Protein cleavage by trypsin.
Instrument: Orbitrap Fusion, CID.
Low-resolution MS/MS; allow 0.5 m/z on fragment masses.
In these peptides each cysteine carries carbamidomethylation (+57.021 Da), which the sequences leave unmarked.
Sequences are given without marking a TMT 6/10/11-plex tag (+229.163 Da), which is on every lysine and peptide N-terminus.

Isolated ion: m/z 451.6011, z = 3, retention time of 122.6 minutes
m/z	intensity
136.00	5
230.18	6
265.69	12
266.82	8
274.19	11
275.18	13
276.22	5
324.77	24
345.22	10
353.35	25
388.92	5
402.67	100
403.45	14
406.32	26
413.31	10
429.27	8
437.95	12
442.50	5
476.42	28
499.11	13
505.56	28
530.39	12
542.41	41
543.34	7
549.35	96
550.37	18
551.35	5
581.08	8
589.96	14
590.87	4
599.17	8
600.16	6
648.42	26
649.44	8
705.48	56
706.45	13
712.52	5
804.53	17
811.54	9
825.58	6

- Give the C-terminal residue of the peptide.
  Arginine, i.e. R.

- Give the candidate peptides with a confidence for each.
  AGAIYVFQVR
P(correct): 99%

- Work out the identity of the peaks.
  {"136.00": "Y immonium", "274.19": "y2", "275.18": "y4++", "324.77": "y5++", "353.35": "b5++", "402.67": "b6++", "406.32": "y6++", "429.27": "b3", "476.42": "b7++", "542.41": "b4", "543.34": "b4 isotope", "549.35": "y4", "550.37": "y4 isotope", "581.08": "b9-H2O++", "589.96": "b9++", "648.42": "y5", "649.44": "y5 isotope", "705.48": "b5", "706.45": "b5 isotope", "804.53": "b6", "811.54": "y6"}